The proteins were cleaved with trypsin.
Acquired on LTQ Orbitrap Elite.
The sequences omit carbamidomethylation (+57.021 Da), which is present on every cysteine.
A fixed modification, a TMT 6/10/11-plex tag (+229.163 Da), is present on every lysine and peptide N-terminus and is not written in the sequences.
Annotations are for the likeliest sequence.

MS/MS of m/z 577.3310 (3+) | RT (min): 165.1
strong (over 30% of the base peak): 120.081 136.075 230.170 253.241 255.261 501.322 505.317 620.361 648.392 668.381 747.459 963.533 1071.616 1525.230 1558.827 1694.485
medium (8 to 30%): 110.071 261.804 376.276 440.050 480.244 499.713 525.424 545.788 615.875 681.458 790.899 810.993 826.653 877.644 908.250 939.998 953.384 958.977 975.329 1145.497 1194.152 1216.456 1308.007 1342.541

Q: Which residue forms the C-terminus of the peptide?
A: Lysine (K).

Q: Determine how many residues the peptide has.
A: Residue count: 11.

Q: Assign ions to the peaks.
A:
ion	m/z
imm. F	120.08
imm. Y	136.08
intact tag	230.17
y1	376.28
b3	501.32
y2	505.32
b4	648.39
y3	668.38
b5	747.46
b7	963.53

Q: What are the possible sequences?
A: ALSFVTDVYEK
Probability correct: 99%
Could also be: none

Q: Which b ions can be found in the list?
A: b3, b4, b5 and b7.

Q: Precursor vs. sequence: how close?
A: Error in ppm: +0.5 (calculated m/z 577.3307).

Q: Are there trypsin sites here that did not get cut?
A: No missed sites.

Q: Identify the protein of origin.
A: UDP-glucose:glycoprotein glucosyltransferase (MGAL_10B055210, A0A8B6CDP2), residues 551 to 561.